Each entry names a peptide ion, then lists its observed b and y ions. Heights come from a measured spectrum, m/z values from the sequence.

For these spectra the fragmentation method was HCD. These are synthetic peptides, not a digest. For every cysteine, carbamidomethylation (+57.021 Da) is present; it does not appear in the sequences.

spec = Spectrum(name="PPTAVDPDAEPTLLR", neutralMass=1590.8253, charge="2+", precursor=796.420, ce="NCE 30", masses=np.array([175.12,195.11,288.20,296.16,367.20,401.29,466.27,506.28,563.79,581.29,599.39,728.43,747.89,793.37,799.47,864.41,914.49,993.45,1011.55,1126.57,1191.55,1225.64,1296.68,1304.64,1397.73,1417.72,1494.78]), heights=np.array([6,3,1,6,13,1,16,4,1,61,21,3,22,11,24,1,3,8,100,29,1,10,9,1,8,1,5]), annotation=["y1","b2","y2","b3","b4","y3","b5","y9^2+","y10^2+","b6","y5","y6","y14^2+","b8","y7","b9","y8","b10","y9","y10","b12","y11","y12","b13","y13","b14","y14"])

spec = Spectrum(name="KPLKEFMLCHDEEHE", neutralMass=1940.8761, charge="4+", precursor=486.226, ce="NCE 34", masses=np.array([148.06,226.15,285.12,298.69,339.24,372.23,398.15,414.16,467.33,478.16,510.25,534.71,535.22,543.20,572.92,596.38,600.23,605.27,658.23,673.76,700.35,738.28,795.29,802.33,829.39,858.87,955.32,1068.41,1199.45]), heights=np.array([90,12,53,4,28,4,25,14,6,34,4,35,29,14,9,3,37,100,37,32,4,25,32,50,5,15,21,9,3]), annotation=["y1","b2","y2","b5^2+","b3","b6^2+","y6^2+","y3","b4","y7^2+","b12^3+","y8^2+","y12^3+","y4","y13^3+","b5","y9^2+","y14^3+","y5","y10^2+","b11^2+","y11^2+","y6","y12^2+","b13^2+","y13^2+","y7","y8","y9"])

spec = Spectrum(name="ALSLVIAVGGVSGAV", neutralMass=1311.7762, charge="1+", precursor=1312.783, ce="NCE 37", masses=np.array([185.13,272.16,385.24,484.31,668.43]), heights=np.array([99,83,56,100,72]), annotation=["b2","b3","b4","b5","b7"])

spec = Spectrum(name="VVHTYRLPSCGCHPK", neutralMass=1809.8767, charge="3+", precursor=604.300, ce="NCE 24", masses=np.array([147.11,199.14,244.17,336.20,687.82,738.35,784.37,806.88]), heights=np.array([23,11,64,19,22,85,46,100]), annotation=["y1","b2","y2","b3","y11^2+","y12^2+","b13^2+","y13^2+"])

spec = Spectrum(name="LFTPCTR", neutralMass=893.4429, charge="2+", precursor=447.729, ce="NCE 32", masses=np.array([175.12,261.16,267.13,276.17,317.65,362.21,436.20,533.25,634.30,781.37]), heights=np.array([7,31,35,5,6,4,14,100,82,24]), annotation=["y1","b2","y4^2+","y2","y5^2+","b3","y3","y4","y5","y6"])

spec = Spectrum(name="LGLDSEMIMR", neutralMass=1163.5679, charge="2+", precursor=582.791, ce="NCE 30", masses=np.array([171.11,175.12,284.20,306.16,399.22,419.24,497.74,550.28,679.33,766.36,881.39,994.47,1051.49]), heights=np.array([33,23,22,12,9,11,2,29,18,61,100,24,74]), annotation=["b2","y1","b3","y2","b4","y3","y8^2+","y4","y5","y6","y7","y8","y9"])

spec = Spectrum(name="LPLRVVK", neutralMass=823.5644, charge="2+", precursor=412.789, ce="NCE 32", masses=np.array([147.11,211.14,240.67,246.18,290.20,307.72,324.23,339.74,345.25,356.25,480.33,501.35,579.40,614.43,678.47,711.49]), heights=np.array([13,3,1,2,1,1,1,1,1,100,4,5,5,22,7,51]), annotation=["y1","b2","b4^2+","y2","b5^2+","y5^2+","b3","b6^2+","y3","y6^2+","b4","y4","b5","y5","b6","y6"])

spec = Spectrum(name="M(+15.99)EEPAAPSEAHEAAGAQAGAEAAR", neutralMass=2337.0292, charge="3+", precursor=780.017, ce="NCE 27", masses=np.array([175.12,246.16,277.09,317.19,323.17,406.13,446.24,503.18,517.27,574.29,583.74,645.25,645.33,655.32,683.78,690.83,719.30,747.81,755.36,773.39,783.33,798.87,844.43,847.40,882.92,901.45,918.44,966.96,972.49,1031.48,1043.52,1096.00,1172.57,1309.62,1380.66,1693.79]), heights=np.array([1,1,26,1,1,38,1,1,1,4,1,4,4,2,1,2,1,1,1,3,1,1,2,39,11,7,5,100,4,9,5,2,3,2,1,1]), annotation=["y1","y2","b2","y3","y7^2+","b3","y4","b4","y5","y6","b11^2+","b6","y7","y14^2+","b13^2+","y15^2+","b14^2+","b15^2+","y16^2+","y8","b16^2+","y17^2+","y9","y18^2+","y19^2+","y10","y20^2+","y21^2+","y11","y22^2+","y12","y23^2+","y13","y14","y15","y18"])

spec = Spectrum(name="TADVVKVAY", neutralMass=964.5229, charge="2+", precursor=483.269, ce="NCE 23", masses=np.array([173.09,182.08,253.12,288.12,339.71,352.19,357.21,387.19,392.73,397.23,432.74,480.28,486.26,579.35,614.35,678.42,713.42,784.46,793.45,864.48]), heights=np.array([63,24,8,32,1,2,1,12,2,2,2,15,7,43,2,19,10,21,100,7]), annotation=["b2","y1","y2","b3","y6^2+","y3","b7^2+","b4","b8^2+","y7^2+","y8^2+","y4","b5","y5","b6","y6","b7","b8","y7","y8"])

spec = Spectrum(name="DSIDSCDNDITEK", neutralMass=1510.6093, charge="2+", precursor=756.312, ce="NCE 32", masses=np.array([147.11,203.07,276.16,316.15,377.20,431.18,490.29,497.71,518.21,541.23,605.31,655.28,719.36,834.38,994.41,1022.34,1081.45,1135.42,1196.47,1309.56]), heights=np.array([18,37,11,14,58,12,19,6,4,4,11,3,24,33,33,2,61,2,100,7]), annotation=["y1","b2","y2","b3","y3","b4","y4","y8^2+","b5","y9^2+","y5","y11^2+","y6","y7","y8","b9","y9","b10","y10","y11"])